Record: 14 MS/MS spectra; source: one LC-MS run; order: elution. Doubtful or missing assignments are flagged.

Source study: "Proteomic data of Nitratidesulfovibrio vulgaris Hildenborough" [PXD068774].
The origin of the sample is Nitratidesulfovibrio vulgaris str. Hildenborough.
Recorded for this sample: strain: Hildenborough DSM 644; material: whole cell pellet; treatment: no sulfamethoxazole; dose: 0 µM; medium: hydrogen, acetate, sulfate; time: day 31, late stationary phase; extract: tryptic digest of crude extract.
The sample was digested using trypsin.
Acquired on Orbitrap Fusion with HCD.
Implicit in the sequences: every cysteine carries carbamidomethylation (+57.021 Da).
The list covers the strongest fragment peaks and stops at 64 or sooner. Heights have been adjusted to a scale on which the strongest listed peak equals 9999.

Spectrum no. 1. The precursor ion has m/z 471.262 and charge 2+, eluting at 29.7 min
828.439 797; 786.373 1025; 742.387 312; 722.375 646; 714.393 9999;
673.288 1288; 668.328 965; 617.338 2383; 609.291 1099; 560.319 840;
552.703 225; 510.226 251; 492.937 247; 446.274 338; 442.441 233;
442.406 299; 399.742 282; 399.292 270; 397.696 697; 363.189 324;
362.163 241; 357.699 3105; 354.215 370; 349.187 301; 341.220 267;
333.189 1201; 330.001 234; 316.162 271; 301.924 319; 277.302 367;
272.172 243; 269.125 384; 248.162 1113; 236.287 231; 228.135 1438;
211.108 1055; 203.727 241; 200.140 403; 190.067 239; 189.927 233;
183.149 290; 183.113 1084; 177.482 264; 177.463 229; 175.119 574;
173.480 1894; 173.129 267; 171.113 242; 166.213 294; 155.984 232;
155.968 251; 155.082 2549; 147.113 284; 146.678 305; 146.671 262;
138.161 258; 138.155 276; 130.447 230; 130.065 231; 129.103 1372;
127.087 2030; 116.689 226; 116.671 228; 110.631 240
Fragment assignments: 171.113 is int(IG); 175.119 is y1; 200.140 is a2; 211.108 is b2-NH3; 228.135 is b2; 269.125 is int(NPG); 316.162 is y3-NH3; 333.189 is y3; 349.187 is y7-NH3++; 357.699 is y7++; 446.274 is y4; 560.319 is y5; 617.338 is y6; 714.393 is y7; 828.439 is y8
Interpretation: INPGNIGTR
Est. probability: 99%
Elemental formula: C39H68N14O13
Monoisotopic mass: 940.5090 Da
Protein's organism: Nitratidesulfovibrio vulgaris
Likely co-fragmented peptide: GPIYM(ox)DTK (2+, m/z 470.73): 147.113 is y1; 155.082 is b2; 248.162 is y2; 363.189 is y3; 510.226 is y4; 673.288 is y5; 786.373 is y6

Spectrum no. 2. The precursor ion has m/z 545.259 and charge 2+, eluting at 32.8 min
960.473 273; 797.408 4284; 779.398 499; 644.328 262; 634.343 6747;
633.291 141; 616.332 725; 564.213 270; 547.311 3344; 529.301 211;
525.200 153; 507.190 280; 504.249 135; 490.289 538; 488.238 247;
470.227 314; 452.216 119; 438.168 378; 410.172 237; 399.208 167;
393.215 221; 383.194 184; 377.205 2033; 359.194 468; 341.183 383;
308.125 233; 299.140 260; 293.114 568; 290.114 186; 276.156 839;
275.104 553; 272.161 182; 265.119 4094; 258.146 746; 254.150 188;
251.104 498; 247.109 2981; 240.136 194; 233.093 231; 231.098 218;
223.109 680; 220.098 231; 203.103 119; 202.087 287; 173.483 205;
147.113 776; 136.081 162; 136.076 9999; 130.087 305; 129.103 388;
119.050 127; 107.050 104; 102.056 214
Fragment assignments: 102.056 is a1; 129.103 is y1-H2O; 130.087 is y1-NH3; 136.076 is immonium Y; 147.113 is y1; 203.103 is int(TE-CO); 223.109 is int(YS-CO); 231.098 is int(TE); 233.093 is int(YS-H2O); 251.104 is int(YS); 254.150 is int(GLT-H2O); 258.146 is y2-H2O; 265.119 is a2; 272.161 is int(GLT); 275.104 is b2-H2O; 276.156 is y2; 290.114 is int(YSG-H2O); 293.114 is b2; 308.125 is int(YSG); 359.194 is y3-H2O; 377.205 is y3; 399.208 is y7++; 438.168 is b3-H2O; 490.289 is y4; 525.200 is b4-H2O; 529.301 is y5-H2O; 547.311 is y5; 616.332 is y6-H2O; 634.343 is y6; 779.398 is y7-H2O; 797.408 is y7; 960.473 is y8
Interpretation: EYYSGLTEK
Est. probability: 99%
Elemental formula: C49H72N10O18
Monoisotopic mass: 1088.5026 Da
Protein's organism: Nitratidesulfovibrio vulgaris

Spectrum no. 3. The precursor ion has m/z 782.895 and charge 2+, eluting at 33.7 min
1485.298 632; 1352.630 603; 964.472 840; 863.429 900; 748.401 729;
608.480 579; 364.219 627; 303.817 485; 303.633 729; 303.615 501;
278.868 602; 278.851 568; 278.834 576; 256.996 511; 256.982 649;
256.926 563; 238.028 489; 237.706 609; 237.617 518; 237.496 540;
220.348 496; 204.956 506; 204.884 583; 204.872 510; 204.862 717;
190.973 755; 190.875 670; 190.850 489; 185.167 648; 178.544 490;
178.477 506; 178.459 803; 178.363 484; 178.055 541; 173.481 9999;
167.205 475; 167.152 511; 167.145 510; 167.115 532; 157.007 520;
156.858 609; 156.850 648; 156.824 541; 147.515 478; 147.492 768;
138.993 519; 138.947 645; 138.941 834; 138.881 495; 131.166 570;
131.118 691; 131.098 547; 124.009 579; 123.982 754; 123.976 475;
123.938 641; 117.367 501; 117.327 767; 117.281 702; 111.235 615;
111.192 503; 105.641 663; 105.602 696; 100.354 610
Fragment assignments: 185.167 is a2; 748.401 is y8; 863.429 is y9; 964.472 is y10; 1352.630 is y14
Interpretation: VLTGTETDGGTASTVR
Est. probability: 90%
Elemental formula: C63H109N19O27
Monoisotopic mass: 1563.7740 Da
Protein's organism: Nitratidesulfovibrio vulgaris

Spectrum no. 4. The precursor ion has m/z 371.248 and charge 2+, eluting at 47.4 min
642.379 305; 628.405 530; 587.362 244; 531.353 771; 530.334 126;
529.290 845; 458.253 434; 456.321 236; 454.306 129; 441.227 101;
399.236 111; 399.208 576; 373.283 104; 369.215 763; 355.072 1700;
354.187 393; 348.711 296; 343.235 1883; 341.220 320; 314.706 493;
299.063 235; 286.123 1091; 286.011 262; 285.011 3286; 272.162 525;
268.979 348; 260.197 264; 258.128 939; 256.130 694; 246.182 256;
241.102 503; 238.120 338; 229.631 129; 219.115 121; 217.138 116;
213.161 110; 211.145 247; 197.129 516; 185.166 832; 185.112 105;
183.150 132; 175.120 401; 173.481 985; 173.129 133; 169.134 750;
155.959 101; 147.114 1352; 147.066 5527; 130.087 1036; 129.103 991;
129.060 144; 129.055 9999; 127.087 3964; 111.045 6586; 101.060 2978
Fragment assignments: 129.103 is y1-H2O; 130.087 is y1-NH3; 147.114 is y1; 183.150 is a2; 211.145 is b2; 260.197 is y2; 314.706 is y6++; 341.220 is a4; 369.215 is b4; 373.283 is y3; 531.353 is y5; 628.405 is y6
Interpretation: LPSALLK
Est. probability: 90%
Elemental formula: C35H64N8O9
Monoisotopic mass: 740.4796 Da
Protein's organism: Nitratidesulfovibrio vulgaris

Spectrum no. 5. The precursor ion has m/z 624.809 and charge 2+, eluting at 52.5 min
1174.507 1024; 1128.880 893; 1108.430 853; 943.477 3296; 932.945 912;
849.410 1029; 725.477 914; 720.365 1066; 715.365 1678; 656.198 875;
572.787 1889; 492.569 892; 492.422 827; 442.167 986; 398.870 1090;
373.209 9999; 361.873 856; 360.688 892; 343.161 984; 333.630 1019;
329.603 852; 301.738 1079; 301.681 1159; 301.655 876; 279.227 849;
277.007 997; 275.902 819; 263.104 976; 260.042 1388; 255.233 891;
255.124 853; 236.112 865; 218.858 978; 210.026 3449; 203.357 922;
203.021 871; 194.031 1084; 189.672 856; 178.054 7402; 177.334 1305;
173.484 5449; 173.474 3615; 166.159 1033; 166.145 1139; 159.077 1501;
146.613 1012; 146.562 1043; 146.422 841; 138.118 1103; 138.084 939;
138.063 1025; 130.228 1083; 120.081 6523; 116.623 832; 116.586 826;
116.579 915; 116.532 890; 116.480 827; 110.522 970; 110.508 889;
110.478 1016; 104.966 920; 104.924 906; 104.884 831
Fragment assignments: 120.081 is immonium F; 159.077 is b2; 343.161 is int(DLN); 373.209 is y3; 715.365 is y6; 943.477 is y8
Interpretation: GTFDLNDIPEK
Est. probability: 90%
Elemental formula: C55H85N13O20
Monoisotopic mass: 1247.6034 Da
Protein's organism: Nitratidesulfovibrio vulgaris

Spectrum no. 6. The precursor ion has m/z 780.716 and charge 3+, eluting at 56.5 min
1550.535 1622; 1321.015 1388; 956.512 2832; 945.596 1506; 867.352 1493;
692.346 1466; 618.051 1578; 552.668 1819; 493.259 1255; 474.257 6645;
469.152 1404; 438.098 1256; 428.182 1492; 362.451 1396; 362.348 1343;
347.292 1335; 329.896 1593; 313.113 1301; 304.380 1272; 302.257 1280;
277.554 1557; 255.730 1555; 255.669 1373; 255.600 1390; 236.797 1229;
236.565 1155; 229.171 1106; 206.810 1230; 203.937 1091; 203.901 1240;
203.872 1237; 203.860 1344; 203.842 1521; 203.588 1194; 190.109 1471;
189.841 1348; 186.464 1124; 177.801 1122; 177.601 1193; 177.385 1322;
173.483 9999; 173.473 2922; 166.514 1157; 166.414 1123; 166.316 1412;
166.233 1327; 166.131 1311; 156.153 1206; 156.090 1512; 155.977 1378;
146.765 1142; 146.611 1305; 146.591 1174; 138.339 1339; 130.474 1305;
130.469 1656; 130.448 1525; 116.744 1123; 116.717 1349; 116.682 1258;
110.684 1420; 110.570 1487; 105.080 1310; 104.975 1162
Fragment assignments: 474.257 is y4; 692.346 is y14++; 956.512 is y9
Interpretation: NGGDTANLLTPSAGDPNTGIPETK
Est. probability: 60%

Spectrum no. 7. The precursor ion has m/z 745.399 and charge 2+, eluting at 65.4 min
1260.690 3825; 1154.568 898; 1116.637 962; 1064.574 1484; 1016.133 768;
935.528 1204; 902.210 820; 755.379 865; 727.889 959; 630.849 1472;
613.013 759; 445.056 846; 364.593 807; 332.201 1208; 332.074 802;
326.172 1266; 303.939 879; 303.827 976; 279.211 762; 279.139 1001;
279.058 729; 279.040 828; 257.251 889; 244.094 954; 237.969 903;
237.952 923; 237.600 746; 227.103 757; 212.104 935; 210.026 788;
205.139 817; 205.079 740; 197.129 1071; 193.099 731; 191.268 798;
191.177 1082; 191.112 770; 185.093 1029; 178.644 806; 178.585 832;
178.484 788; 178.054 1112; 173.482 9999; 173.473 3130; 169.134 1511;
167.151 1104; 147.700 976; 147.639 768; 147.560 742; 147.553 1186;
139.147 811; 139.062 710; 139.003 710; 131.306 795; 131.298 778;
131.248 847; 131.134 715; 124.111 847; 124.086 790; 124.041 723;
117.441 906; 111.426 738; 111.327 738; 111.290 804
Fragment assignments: 212.104 is b2-H2O; 630.849 is y11++; 935.528 is y8; 1064.574 is y9; 1260.690 is y11
Interpretation: QTPVELDFVQVSK
Est. probability: 90%
Elemental formula: C67H108N16O22
Monoisotopic mass: 1488.7824 Da
Protein's organism: Nitratidesulfovibrio vulgaris

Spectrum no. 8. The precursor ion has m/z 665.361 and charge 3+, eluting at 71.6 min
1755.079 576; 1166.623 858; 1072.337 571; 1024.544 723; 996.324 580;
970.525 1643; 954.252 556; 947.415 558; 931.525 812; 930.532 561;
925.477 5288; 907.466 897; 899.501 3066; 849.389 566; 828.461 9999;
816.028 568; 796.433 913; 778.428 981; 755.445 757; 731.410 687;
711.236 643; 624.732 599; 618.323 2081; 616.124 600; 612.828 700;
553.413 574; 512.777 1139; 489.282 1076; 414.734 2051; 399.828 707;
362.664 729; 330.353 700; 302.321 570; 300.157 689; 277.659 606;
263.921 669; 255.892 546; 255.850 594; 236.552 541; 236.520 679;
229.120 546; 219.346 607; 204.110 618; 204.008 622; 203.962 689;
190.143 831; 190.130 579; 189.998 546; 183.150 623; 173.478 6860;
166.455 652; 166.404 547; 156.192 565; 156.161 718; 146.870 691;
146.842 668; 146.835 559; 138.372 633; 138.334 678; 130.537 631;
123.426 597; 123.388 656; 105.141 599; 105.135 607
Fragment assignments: 229.120 is int(VE); 300.157 is int(EVA); 414.734 is y8++; 489.282 is y5; 512.777 is b10++; 618.323 is y6; 731.410 is y7; 778.428 is b8-H2O; 796.433 is b8; 828.461 is y8; 899.501 is y9; 907.466 is b9-H2O; 925.477 is b9; 1024.544 is b10; 1166.623 is b12
Interpretation: EASRPVGVEVAAPLEGVTGR
Est. probability: 90%
Elemental formula: C85H144N26O29
Monoisotopic mass: 1993.0593 Da
Protein's organism: Nitratidesulfovibrio vulgaris

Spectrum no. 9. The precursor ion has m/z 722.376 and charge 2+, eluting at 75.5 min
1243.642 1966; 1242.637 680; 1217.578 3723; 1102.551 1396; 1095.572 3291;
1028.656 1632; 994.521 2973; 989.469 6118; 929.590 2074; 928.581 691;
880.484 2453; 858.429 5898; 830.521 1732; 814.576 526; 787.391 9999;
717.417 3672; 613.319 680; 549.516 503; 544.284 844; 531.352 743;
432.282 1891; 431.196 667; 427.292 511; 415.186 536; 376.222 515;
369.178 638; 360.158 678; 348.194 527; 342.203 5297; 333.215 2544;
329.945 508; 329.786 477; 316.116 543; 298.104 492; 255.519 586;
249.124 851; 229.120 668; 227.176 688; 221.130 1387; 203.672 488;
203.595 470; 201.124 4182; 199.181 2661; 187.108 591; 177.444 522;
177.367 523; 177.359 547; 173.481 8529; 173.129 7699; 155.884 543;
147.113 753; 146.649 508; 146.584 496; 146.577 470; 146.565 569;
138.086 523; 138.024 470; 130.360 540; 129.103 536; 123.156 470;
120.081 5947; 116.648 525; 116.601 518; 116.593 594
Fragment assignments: 199.181 is a2; 227.176 is b2; 342.203 is b3; 360.158 is int(DIM); 431.196 is int(DIMA); 787.391 is y7; 858.429 is y8; 989.469 is y9; 1102.551 is y10; 1217.578 is y11
Interpretation: IIDIMAPIGCGQR
Est. probability: 90%
Elemental formula: C61H106N18O18S2
Monoisotopic mass: 1442.7374 Da
Protein's organism: Nitratidesulfovibrio vulgaris
Likely co-fragmented peptide: SLFTNYGEVVSVK (2+, m/z 721.88): 147.113 is y1; 201.124 is b2; 333.215 is y3; 348.194 is b3; 432.282 is y4; 531.352 is y5; 717.417 is y7; 880.484 is y8; 994.521 is y9; 1095.572 is y10; 1242.637 is y11

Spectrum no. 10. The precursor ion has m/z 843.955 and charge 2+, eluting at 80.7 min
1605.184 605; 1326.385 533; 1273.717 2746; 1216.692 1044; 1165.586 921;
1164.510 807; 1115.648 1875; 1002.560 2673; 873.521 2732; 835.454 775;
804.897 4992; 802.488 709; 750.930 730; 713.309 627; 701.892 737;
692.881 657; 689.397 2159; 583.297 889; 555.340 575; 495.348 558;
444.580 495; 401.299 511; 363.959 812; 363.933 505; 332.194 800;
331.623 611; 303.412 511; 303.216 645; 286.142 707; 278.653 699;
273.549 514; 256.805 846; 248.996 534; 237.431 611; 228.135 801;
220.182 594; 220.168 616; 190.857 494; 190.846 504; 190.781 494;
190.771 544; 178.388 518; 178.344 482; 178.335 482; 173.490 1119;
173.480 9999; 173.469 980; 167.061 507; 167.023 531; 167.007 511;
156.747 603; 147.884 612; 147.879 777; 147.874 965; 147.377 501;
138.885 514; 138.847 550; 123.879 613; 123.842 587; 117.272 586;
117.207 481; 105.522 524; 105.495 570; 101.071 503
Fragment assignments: 101.071 is immonium Q; 286.142 is b3; 303.216 is y2; 689.397 is y6; 692.881 is y13-NH3++; 750.930 is y14++; 802.488 is y7; 835.454 is parent-NH3++; 873.521 is y8; 1002.560 is y9; 1115.648 is y10; 1216.692 is y11; 1273.717 is y12
Interpretation: ADVQGTLEAISEAVRK
Est. probability: 99%
Elemental formula: C71H123N21O26
Monoisotopic mass: 1685.8948 Da
Protein's organism: Nitratidesulfovibrio vulgaris

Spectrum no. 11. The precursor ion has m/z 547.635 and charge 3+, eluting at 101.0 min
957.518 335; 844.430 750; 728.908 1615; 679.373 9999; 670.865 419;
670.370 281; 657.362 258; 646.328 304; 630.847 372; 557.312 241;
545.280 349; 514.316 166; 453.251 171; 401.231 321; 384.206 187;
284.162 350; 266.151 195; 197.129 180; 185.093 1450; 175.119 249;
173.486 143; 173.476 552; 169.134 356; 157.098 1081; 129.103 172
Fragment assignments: 157.098 is a2; 169.134 is int(PV-CO); 175.119 is y1; 185.093 is b2; 197.129 is int(PV); 266.151 is b3-H2O; 284.162 is b3; 401.231 is int(PFR); 453.251 is y12+++; 514.316 is int(PFRI); 545.280 is y5; 557.312 is y10++; 630.847 is y11++; 646.328 is y6; 670.370 is y12-H2O++; 670.865 is y12-NH3++; 679.373 is y12++; 728.908 is y13++; 844.430 is y8; 957.518 is y9
Interpretation: SPVPFRIPTTGGQQR
Est. probability: 99%
Elemental formula: C72H117N23O21
Monoisotopic mass: 1639.8794 Da
Protein's organism: Nitratidesulfovibrio vulgaris

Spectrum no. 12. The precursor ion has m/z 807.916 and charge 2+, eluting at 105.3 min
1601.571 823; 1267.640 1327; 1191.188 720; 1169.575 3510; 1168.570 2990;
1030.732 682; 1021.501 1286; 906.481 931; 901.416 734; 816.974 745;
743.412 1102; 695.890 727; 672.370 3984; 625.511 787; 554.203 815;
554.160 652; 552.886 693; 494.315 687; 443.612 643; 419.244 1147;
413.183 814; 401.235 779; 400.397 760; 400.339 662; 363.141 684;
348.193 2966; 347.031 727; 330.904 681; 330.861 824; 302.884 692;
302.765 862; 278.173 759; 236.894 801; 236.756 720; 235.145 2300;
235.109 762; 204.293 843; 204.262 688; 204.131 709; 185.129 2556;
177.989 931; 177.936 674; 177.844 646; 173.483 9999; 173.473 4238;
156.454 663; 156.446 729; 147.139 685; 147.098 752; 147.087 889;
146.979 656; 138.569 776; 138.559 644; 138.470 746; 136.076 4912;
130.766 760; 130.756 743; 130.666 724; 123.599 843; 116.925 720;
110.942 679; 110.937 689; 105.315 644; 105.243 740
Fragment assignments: 136.076 is immonium Y; 185.129 is b2; 348.193 is b3; 413.183 is int(PWE); 672.370 is y5; 743.412 is y6; 906.481 is y7; 1021.501 is y8; 1168.570 is y9; 1169.575 is y9 isotope; 1267.640 is y10
Interpretation: IAYVFDYAPWEIK
Est. probability: 99%
Elemental formula: C81H111N15O20
Monoisotopic mass: 1613.8130 Da
Protein's organism: Nitratidesulfovibrio vulgaris

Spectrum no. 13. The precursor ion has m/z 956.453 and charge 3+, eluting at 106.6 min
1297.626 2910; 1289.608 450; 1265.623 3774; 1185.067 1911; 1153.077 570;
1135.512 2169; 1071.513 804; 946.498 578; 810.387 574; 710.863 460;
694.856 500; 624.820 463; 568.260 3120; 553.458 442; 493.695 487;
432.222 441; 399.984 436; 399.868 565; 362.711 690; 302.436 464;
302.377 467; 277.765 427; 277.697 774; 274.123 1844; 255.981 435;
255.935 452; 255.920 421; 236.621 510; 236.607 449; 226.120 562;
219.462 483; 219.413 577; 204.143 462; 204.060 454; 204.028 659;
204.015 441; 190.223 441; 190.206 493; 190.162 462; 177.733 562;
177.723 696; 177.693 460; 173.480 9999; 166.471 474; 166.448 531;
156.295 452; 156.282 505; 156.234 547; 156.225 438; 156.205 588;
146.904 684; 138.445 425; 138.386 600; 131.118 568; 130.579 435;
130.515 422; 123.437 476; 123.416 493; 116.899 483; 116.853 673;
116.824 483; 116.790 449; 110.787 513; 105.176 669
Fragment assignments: 274.123 is b2; 568.260 is y10++; 1071.513 is y10-CH4SO; 1135.512 is y10; 1153.077 is y22-CH4SO++; 1185.067 is y22++; 1265.623 is y24-CH4SO++; 1297.626 is y24++
Interpretation: ICPQGAITARPYADFAPM(ox)GGTCIPMR
Est. probability: 35%
Other possibilities: ICPQGAITARPYADFAPMGGTCIPM(ox)R 25%
The doubt is over which residue is modified.

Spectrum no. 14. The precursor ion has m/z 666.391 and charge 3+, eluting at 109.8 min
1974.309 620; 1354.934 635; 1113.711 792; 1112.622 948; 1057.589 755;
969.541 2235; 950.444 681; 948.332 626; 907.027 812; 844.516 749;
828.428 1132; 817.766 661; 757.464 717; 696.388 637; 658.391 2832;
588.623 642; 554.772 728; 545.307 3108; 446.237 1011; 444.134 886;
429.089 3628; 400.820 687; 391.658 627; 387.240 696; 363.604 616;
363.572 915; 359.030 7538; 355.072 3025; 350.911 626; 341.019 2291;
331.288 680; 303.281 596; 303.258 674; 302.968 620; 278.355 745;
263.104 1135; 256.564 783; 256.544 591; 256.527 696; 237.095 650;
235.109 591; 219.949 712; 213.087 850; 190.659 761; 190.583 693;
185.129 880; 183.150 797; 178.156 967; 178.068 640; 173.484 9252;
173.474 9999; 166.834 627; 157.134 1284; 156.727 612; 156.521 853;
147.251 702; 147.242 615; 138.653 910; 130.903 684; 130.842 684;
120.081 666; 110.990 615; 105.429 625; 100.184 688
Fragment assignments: 157.134 is a2; 185.129 is b2; 446.237 is y4; 545.307 is y5; 658.391 is y6; 757.464 is y7; 907.027 is y18++; 969.541 is y9
Interpretation: IAPLLAVHAAAPDVLVEAAR
Est. probability: 90%
Elemental formula: C91H153N25O25
Monoisotopic mass: 1996.1469 Da
Protein's organism: Nitratidesulfovibrio vulgaris